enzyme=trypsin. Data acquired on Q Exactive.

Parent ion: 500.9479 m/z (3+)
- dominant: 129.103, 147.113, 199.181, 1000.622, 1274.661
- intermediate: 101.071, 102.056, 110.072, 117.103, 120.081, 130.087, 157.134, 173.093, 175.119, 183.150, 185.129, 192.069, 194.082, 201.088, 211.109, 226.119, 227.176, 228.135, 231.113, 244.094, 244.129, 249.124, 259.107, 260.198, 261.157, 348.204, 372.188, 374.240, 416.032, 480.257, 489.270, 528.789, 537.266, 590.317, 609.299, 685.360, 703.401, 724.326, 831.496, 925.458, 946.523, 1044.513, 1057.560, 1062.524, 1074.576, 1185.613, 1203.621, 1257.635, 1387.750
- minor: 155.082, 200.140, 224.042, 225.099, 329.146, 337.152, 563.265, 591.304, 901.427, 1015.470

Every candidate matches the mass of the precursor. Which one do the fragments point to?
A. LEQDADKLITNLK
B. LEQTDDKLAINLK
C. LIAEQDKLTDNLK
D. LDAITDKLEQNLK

C fits best. Matches among the b and y ions: 4 for A, 4 for B, 13 for C and 4 for D.

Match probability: 99%
Ion assignments:
- imm(Q), 101.071
- imm(E), 102.056
- y1-H2O, 129.103
- y1-NH3, 130.087
- y1, 147.113
- internal-IA-CO, 157.134
- internal-AE-CO, 173.093
- internal-IA, 185.129
- a2, 199.181
- internal-NL-CO, 200.140
- internal-AE, 201.088
- b2, 227.176
- internal-NL, 228.135
- internal-QD, 244.094
- internal-DK, 244.129
- y2, 260.198
- internal-AEQ, 329.146
- internal-QDK, 372.188
- y3, 374.240
- y4, 489.270
- y9-H2O 2+, 528.789
- y5, 590.317
- y6, 703.401
- y7, 831.496
- y8, 946.523
- y9-NH3, 1057.560
- y9, 1074.576
- y10-H2O, 1185.613
- y10, 1203.621
- y11-NH3, 1257.635
- y11, 1274.661
- y12, 1387.750